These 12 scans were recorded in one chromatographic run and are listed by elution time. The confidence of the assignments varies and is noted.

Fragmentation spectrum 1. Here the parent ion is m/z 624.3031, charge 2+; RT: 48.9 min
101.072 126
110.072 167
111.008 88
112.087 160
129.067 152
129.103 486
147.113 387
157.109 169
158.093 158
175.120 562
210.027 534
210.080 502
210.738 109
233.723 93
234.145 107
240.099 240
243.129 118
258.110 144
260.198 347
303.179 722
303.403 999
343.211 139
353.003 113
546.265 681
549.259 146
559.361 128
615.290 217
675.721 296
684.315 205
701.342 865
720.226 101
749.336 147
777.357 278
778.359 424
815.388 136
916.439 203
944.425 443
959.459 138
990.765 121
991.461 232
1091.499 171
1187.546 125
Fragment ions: 175.12 is y1, 303.18 is y2, 546.27 is y4, 959.46 is y8, 701.34 is b6, 815.39 is b7, 944.43 is b8, 157.11 is y1-18, 158.09 is y1-17, 684.32 is b6-17, 916.44 is a8, 615.29 is parent-17^2, 101.07 is imm(Q), 112.09 is imm(R-17)
Peptide call: RMNLADNEQR selected as M+1, probability 0.99

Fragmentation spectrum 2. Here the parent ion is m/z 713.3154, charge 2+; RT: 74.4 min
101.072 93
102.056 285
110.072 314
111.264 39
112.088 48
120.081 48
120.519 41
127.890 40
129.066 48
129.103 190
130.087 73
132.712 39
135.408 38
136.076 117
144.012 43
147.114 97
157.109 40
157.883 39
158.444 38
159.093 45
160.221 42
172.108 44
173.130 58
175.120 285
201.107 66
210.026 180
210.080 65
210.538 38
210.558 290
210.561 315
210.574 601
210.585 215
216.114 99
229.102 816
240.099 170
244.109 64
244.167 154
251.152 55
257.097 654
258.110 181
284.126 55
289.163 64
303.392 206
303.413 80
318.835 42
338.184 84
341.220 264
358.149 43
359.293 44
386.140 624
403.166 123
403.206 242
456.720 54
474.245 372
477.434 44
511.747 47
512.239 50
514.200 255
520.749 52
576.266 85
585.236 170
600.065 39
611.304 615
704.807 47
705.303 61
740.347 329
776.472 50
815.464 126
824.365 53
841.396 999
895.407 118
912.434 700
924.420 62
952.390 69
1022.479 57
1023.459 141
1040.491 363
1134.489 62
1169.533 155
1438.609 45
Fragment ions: 175.12 is y1, 289.16 is y2, 403.21 is y3, 474.25 is y4, 611.30 is y5, 740.35 is y6, 841.40 is y7, 912.43 is y8, 456.72 is y8^2, 1040.49 is y9, 520.75 is y9^2, 1169.53 is y10, 257.10 is b2, 386.14 is b3, 514.20 is b4, 585.24 is b5, 952.39 is b8, 157.11 is y1-18, 824.37 is y7-17, 895.41 is y8-17, 1022.48 is y9-18, 1023.46 is y9-17, 511.75 is y9-18^2, 512.24 is y9-17^2, 576.27 is y10-18^2, 229.10 is a2, 358.15 is a3, 704.81 is parent-17^2, 240.10 is internal EQ-18, 258.11 is internal EQ, 101.07 is imm(Q), 102.06 is imm(E), 110.07 is imm(H), 112.09 is imm(R-17), 705.30 is parent-17^2 M+1
Peptide call: C[Pyro-carbamidomethyl]IEQATEHANNR, probability 0.75

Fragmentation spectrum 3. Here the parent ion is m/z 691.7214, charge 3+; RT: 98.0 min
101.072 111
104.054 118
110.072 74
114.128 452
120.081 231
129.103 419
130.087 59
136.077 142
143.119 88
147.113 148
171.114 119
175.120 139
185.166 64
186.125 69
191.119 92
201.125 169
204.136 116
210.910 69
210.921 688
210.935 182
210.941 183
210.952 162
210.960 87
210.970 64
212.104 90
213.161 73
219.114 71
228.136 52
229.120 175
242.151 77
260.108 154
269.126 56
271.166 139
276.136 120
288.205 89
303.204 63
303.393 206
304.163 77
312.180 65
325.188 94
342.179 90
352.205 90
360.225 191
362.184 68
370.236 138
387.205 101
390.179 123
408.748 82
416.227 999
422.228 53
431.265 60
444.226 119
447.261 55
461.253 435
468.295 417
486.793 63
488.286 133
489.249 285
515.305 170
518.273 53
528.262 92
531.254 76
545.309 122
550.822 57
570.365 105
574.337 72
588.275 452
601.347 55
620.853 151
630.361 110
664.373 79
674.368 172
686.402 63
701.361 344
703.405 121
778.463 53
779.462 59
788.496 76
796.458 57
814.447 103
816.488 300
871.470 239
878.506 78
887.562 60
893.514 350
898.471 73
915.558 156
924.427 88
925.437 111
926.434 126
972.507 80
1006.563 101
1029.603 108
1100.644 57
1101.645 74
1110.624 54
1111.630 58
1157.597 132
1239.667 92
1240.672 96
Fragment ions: 175.12 is y1, 416.23 is y4, 531.25 is y5, 588.28 is y6, 701.36 is y7, 814.45 is y8, 871.47 is y9, 972.51 is y10, 1157.60 is y13, 422.23 is b4, 703.41 is b7, 352.21 is b7^2, 816.49 is b8, 408.75 is b8^2, 915.56 is b9, 486.79 is b10^2, 1029.60 is b11, 515.31 is b11^2, 1100.64 is b12, 550.82 is b12^2, 601.35 is b13^2, 686.40 is b15^2, 342.18 is y7-18^2, 620.85 is b14-18^2, 101.07 is a2, 788.50 is a8, 887.56 is a9, 110.07 is imm(H), 1101.65 is b12 M+1
Peptide call: AGHRPIALVGGATGLIGDPSGR selected as M+1, probability 0.99

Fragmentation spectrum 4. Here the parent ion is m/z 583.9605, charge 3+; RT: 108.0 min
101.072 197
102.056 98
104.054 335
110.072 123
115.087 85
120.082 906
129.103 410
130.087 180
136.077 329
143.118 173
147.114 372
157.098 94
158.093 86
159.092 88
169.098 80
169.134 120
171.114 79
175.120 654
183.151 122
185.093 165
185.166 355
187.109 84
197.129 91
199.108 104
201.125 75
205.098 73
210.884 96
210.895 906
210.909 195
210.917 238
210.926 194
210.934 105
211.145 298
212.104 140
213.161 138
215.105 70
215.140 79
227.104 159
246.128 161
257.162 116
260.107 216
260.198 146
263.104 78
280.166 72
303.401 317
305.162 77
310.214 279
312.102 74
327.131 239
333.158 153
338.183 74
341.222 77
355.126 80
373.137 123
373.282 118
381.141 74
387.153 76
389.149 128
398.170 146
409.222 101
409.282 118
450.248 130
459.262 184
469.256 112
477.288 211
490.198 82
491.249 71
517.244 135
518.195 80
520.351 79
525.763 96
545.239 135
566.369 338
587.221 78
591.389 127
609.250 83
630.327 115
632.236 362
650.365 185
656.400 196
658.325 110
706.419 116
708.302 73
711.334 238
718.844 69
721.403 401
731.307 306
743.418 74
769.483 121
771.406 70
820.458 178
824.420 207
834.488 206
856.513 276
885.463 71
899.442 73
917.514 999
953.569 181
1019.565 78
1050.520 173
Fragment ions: 147.11 is y1, 260.20 is y2, 373.28 is y3, 520.35 is y4, 591.39 is y5, 706.42 is y6, 820.46 is y7, 917.51 is y8, 459.26 is y8^2, 260.11 is b2, 389.15 is b3, 518.20 is b4, 632.24 is b5, 731.31 is b6, 129.10 is y1-18, 130.09 is y1-17, 490.20 is a4, 327.13 is internal PND, 355.13 is internal EEN-18, 373.14 is internal EEN, 387.15 is internal QEE, 398.17 is internal PNDA, 545.24 is internal PNDAF, 658.33 is internal PNDAFL, 101.07 is imm(Q), 102.06 is imm(E), 104.05 is imm(M), 120.08 is imm(F)
Peptide call: MQEENVTPNDAFLLK selected as M+1, probability 0.99

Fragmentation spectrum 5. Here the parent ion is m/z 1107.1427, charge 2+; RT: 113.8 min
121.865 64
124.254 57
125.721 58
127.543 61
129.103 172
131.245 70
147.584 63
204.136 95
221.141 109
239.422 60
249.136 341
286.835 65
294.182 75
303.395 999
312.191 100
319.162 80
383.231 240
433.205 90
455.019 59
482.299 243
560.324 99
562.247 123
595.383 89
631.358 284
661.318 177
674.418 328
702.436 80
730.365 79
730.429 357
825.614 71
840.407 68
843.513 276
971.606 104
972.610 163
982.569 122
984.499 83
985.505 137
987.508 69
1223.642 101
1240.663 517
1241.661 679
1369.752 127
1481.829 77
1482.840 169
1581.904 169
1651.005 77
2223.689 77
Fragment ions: none
Peptide call: none found

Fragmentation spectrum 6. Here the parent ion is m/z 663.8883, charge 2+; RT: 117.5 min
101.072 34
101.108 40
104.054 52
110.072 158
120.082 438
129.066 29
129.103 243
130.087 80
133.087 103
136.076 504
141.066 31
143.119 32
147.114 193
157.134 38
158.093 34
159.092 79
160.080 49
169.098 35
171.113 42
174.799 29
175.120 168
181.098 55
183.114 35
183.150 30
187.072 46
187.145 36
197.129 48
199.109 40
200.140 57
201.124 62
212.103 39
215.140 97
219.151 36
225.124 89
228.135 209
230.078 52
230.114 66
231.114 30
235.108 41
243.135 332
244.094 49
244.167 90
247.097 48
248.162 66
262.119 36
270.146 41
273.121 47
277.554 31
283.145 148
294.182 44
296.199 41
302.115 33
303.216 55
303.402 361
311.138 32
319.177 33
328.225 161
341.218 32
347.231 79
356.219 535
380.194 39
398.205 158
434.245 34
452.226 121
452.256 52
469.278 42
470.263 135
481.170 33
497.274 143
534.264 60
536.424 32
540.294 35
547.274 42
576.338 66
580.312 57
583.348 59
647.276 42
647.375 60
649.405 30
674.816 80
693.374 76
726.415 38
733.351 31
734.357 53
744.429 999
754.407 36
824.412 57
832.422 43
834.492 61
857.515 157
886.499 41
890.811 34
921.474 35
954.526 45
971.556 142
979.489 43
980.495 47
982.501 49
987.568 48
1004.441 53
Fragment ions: 147.11 is y1, 248.16 is y2, 347.23 is y3, 576.34 is y5, 647.38 is y6, 744.43 is y7, 857.52 is y8, 971.56 is y9, 243.14 is b2, 356.22 is b3, 470.26 is b4, 583.35 is b5, 129.10 is y1-18, 130.09 is y1-17, 726.42 is y7-18, 954.53 is y9-17, 225.12 is b2-18, 452.26 is b4-18, 215.14 is a2, 328.23 is a3, 270.15 is internal PAT, 341.22 is internal LLN, 398.21 is internal PATQ, 497.27 is internal PATQV, 101.07 is imm(Q), 101.11 is imm(K)
Peptide call: [Formyl]-TLLNIPATQVTK, probability 0.90

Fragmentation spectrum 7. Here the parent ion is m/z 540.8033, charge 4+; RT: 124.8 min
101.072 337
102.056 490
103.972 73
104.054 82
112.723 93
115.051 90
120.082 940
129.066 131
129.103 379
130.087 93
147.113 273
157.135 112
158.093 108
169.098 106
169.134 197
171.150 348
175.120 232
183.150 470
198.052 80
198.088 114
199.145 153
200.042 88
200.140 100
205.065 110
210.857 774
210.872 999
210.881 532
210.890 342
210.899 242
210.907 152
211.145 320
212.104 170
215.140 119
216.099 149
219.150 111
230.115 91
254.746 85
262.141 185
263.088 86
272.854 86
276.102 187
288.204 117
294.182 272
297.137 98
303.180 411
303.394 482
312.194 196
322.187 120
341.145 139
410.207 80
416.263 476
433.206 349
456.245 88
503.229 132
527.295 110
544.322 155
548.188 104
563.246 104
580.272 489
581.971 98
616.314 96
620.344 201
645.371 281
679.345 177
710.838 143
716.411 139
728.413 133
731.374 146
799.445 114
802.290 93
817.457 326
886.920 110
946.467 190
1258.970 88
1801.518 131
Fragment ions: 175.12 is y1, 303.18 is y3, 416.26 is y4, 544.32 is y5, 645.37 is y6, 716.41 is y7, 817.46 is y8, 312.19 is b3, 456.25 is b5, 731.37 is b7, 946.47 is b9, 158.09 is y1-17, 527.30 is y5-17, 799.45 is y8-18, 294.18 is b3-18, 101.07 is imm(Q), 120.08 is imm(F)
Peptide call: TPIGSFQSQLAPLTATQLGAR selected as M+3, probability 0.99

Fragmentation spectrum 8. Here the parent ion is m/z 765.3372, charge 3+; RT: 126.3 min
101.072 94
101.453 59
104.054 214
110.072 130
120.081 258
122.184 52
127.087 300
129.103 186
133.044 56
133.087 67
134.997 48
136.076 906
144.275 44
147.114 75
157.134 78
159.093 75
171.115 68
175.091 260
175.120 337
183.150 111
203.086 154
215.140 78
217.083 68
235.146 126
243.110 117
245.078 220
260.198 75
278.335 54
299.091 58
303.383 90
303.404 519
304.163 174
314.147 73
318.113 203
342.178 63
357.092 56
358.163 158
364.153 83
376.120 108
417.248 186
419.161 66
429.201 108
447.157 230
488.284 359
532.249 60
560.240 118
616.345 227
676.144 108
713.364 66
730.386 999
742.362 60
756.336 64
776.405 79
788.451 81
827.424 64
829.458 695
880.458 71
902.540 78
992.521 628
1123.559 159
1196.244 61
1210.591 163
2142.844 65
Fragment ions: 175.12 is y1, 304.16 is y2, 417.25 is y3, 488.28 is y4, 616.35 is y5, 730.39 is y6, 829.46 is y7, 992.52 is y8, 1123.56 is y9, 1210.59 is y10, 203.09 is b2, 318.11 is b3, 447.16 is b4, 560.24 is b5, 713.36 is y6-17, 175.09 is a2, 419.16 is a4, 532.25 is a5, 217.08 is internal DT, 243.11 is internal NQ, 245.08 is internal DE, 314.15 is internal NQA, 342.18 is internal VNQ, 358.16 is internal DEI, 364.15 is internal FDT, 376.12 is internal MDE, 101.07 is imm(Q), 104.05 is imm(M), 120.08 is imm(F), 133.04 is imm(C(cam)), 136.08 is imm(Y)
Peptide call: AMDEIFDTC[Carbamidomethyl]SMYVNQAIER selected as M+1, probability 0.99

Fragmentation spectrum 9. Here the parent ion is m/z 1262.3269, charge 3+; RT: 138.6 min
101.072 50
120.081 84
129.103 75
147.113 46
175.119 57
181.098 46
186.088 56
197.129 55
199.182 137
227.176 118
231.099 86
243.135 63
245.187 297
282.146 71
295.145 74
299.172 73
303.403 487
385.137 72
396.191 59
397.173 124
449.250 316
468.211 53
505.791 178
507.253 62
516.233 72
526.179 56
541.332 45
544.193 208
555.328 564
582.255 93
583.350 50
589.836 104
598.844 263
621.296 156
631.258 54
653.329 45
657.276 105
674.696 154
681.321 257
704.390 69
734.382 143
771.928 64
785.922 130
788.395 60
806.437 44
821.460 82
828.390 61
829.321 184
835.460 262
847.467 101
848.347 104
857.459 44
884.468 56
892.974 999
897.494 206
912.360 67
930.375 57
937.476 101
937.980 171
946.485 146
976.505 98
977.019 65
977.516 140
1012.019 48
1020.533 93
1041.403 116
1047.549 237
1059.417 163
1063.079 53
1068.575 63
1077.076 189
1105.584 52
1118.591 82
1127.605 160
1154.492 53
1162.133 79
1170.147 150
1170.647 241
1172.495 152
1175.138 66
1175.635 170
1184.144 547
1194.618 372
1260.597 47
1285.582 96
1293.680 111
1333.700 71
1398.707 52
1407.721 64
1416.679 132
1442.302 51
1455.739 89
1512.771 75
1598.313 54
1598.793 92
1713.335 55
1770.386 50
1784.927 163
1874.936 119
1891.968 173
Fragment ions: 245.19 is y2, 1416.68 is y13, 897.49 is b8, 449.25 is b8^2, 505.79 is b9^2, 598.84 is b11^2, 704.39 is b13^2, 785.92 is b14^2, 835.46 is b15^2, 1784.93 is b16, 892.97 is b16^2, 977.02 is b18^2, 1020.53 is b19^2, 1077.08 is b20^2, 1127.61 is b21^2, 1184.14 is b22^2, 1333.70 is b25^2, 1455.74 is b27^2, 1598.31 is b30^2, 1713.34 is b32^2, 227.18 is y2-18, 589.84 is b11-18^2, 884.47 is b16-17^2, 1012.02 is b19-17^2, 1118.59 is b21-18^2, 1175.14 is b22-18^2, 1175.64 is b22-17^2, 1891.97 is parent^2, 231.10 is internal TE, 243.14 is internal EL, 544.19 is internal PSDED, 583.35 is internal PASITL, 657.28 is internal PSDEDL, 977.52 is b18^2 M+1
Peptide call: RRELAGVDLVSPNYVDPASITLPSDEDLGDTEIII selected as M+2, probability 0.98

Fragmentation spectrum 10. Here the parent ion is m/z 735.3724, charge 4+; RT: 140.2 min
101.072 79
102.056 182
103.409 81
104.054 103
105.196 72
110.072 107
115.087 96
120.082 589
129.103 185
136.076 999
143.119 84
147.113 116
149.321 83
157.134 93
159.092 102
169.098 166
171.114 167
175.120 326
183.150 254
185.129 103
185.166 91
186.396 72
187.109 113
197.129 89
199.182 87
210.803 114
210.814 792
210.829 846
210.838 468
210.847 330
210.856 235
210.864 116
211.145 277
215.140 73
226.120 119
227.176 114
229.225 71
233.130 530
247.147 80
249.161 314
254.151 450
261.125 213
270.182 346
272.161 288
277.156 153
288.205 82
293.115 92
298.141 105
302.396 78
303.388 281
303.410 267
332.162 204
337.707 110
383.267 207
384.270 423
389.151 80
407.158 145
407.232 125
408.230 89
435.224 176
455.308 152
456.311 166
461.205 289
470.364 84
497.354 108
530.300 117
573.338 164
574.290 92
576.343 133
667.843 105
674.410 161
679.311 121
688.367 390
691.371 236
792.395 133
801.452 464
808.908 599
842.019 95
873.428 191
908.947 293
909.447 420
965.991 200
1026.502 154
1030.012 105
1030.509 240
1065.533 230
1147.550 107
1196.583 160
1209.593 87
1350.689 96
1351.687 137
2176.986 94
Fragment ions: 175.12 is y1, 674.41 is y5, 337.71 is y5^2, 808.91 is y12^2, 873.43 is y13^2, 908.95 is y14^2, 1030.01 is y16^2, 1065.53 is y17^2, 272.16 is b3, 435.22 is b4, 1196.58 is b20^2, 254.15 is b3-18, 530.30 is b5-18, 407.23 is a4, 298.14 is internal AEP, 332.16 is internal PYA, 461.21 is internal PYAE, 574.29 is internal PYAEI, 102.06 is imm(E), 120.08 is imm(F), 136.08 is imm(Y), 159.09 is imm(W), 909.45 is y14^2 M+1, 1030.51 is y16^2 M+1
Peptide call: GTLYIPYAEIAEPFYAWYDKNTRR selected as M+1, probability 0.90

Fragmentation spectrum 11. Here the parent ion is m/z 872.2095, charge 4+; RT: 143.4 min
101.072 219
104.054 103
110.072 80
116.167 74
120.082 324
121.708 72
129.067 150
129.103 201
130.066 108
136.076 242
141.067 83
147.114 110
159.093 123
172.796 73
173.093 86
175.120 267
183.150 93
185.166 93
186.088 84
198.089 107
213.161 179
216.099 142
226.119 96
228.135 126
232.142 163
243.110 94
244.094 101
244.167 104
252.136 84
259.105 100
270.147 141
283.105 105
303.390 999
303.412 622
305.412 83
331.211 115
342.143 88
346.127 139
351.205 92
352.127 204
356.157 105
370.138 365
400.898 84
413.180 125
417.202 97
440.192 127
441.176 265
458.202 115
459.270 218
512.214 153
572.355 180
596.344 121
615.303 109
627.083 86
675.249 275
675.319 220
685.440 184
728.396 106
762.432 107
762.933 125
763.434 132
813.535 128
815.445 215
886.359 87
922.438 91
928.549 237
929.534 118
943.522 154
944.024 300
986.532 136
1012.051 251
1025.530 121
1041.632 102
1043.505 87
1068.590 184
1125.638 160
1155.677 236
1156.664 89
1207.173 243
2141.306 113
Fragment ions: 175.12 is y1, 232.14 is y2, 331.21 is y3, 459.27 is y4, 572.36 is y5, 685.44 is y6, 813.54 is y7, 943.52 is y18^2, 1012.05 is y19^2, 1068.59 is y20^2, 129.07 is b2, 216.10 is b3, 458.20 is b6, 922.44 is b19^2, 198.09 is b3-18, 370.14 is b5-17, 440.19 is b6-18, 441.18 is b6-17, 512.21 is b7-17, 101.07 is a2, 243.11 is internal GNA, 259.11 is internal SGN, 346.13 is internal TED, 104.05 is imm(M), 110.07 is imm(H), 136.08 is imm(Y), 944.02 is y18^2 M+1
Peptide call: GASGNAATEDVVYLLHGMGLDTGVNLDKLIQVGR selected as M+2, probability 0.99

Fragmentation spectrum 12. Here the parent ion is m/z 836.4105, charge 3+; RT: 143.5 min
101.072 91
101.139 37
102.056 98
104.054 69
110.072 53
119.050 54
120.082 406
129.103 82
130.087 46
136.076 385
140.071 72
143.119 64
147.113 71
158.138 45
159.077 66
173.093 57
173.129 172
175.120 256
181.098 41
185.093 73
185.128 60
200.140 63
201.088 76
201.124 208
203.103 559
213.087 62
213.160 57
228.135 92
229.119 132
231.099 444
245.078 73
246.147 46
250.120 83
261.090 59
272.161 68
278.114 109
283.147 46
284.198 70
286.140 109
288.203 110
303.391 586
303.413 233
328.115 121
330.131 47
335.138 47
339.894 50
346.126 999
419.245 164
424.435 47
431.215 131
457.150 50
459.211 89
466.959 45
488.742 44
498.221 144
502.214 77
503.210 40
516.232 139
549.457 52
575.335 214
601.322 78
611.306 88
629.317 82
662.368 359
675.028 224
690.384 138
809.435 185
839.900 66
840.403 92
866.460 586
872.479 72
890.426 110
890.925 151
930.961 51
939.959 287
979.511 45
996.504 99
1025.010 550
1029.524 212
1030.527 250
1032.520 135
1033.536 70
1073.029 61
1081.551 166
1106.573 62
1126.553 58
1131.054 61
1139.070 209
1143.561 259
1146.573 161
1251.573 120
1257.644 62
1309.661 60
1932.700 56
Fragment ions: 175.12 is y1, 288.20 is y2, 419.25 is y3, 575.34 is y5, 662.37 is y6, 809.44 is y7, 866.46 is y8, 1143.56 is y10, 839.90 is y15^2, 890.43 is y16^2, 939.96 is y17^2, 996.50 is y18^2, 1025.01 is y19^2, 1081.55 is y20^2, 1139.07 is y21^2, 231.10 is b2, 346.13 is b3, 459.21 is b4, 516.23 is b5, 629.32 is b6, 1029.52 is b10, 1251.57 is b12, 930.96 is y17-18^2, 213.09 is b2-18, 328.12 is b3-18, 498.22 is b5-18, 611.31 is b6-18, 203.10 is a2, 431.22 is a4, 601.32 is a6, 173.09 is internal TA, 173.13 is internal VT-28, 185.13 is internal AL, 200.14 is internal LN-28, 201.09 is internal AE, 201.12 is internal VT, 213.16 is internal IV, 228.14 is internal LN, 229.12 is internal DI, 245.08 is internal ED, 250.12 is internal NY-28, 272.16 is internal VTA, 278.11 is internal NY, 284.20 is internal IGI, 286.14 is internal DIG, 335.14 is internal NYG, 102.06 is imm(E), 104.05 is imm(M), 120.08 is imm(F), 136.08 is imm(Y), 840.40 is y15^2 M+1, 890.93 is y16^2 M+1, 1030.53 is b10 M+1
Peptide call: TEDIGIVTAEEALNYGFSGVMLR with a sodium ion in place of a proton (+21.982 Da) (unlocalised), probability 0.90

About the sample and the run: Source species: Drosophila melanogaster. The protease used was trypsin. The experiment used HCD for fragmentation.